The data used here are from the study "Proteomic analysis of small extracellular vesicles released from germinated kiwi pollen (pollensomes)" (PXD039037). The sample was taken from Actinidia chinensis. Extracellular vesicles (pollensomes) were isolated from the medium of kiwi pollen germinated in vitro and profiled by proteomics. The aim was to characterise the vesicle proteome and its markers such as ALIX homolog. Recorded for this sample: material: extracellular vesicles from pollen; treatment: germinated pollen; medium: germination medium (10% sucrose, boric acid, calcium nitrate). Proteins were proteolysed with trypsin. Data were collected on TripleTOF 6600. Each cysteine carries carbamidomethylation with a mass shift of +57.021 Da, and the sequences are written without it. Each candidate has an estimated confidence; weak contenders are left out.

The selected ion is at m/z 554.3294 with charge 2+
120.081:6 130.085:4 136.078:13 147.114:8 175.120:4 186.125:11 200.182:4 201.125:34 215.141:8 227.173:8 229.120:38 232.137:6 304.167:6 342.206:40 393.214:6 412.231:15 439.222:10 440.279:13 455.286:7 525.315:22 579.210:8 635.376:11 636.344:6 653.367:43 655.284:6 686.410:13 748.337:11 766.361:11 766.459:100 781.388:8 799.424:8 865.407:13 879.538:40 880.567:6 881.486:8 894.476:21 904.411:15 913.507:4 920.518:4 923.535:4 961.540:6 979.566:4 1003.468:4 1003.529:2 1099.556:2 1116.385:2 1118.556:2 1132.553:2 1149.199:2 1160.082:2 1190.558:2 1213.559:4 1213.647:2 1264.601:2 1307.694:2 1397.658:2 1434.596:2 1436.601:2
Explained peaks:
y1 +K: 147.11
y4 +AGH: 412.23
y5 +I: 525.32
y6 +Q: 653.37
y7 +L: 766.46
y8 +L: 879.54
y8^2: 440.28
b2 +DL: 229.12
b3 +L: 342.21
b4 +L: 455.29
b9: 961.54
y1-17: 130.09
y6-17: 636.34
a2: 201.13
Top hit: DLLLQIAGHK
Probability correct: 99%
Competing matches: none found
Modified residues: none
Molecular formula: C50H86N14O14
Precursor mass error: -0.5 ppm
Matched intensity: 58%